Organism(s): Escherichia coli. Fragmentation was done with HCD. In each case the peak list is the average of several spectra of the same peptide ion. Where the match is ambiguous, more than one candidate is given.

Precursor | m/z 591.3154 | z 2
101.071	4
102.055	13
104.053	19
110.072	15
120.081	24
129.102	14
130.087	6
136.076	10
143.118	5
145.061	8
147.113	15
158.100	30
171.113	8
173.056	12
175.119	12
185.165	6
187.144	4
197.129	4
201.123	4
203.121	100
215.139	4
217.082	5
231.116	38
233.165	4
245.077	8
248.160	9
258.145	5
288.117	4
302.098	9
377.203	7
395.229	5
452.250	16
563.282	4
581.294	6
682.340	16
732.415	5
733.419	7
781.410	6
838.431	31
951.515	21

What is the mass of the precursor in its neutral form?
1180.616 Da, obtained as 2 × (m/z − 1.00728).

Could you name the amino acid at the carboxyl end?
It is lysine (K).

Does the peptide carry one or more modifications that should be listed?
The answer is no.

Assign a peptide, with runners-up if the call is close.
MVIGVTEGFTK
Confidence: 99%

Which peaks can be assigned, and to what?
102.055 = immonium E, 104.053 = immonium M, 120.081 = immonium F, 129.102 = y1-H2O, 130.087 = y1-NH3, 143.118 = internal IG-CO, 147.113 = y1, 171.113 = internal IG, 201.123 = internal VT, 203.121 = a2, 231.116 = b2, 248.160 = y2, 258.145 = internal GVT, 288.117 = internal TEG, 395.229 = y3, 452.250 = y4, 563.282 = y5-H2O, 581.294 = y5, 682.340 = y6, 781.410 = y7, 838.431 = y8, 951.515 = y9

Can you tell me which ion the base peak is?
The m/z 203.121 peak is a2, meaning the first 2 residues (MV), charge 1+, minus CO.

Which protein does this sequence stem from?
Large ribosomal subunit protein uL6 (rplF, P0AG55), residues 75 to 85.

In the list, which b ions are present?
b2.

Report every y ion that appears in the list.
y1, y2, y3, y4, y5, y6, y7, y8 and y9.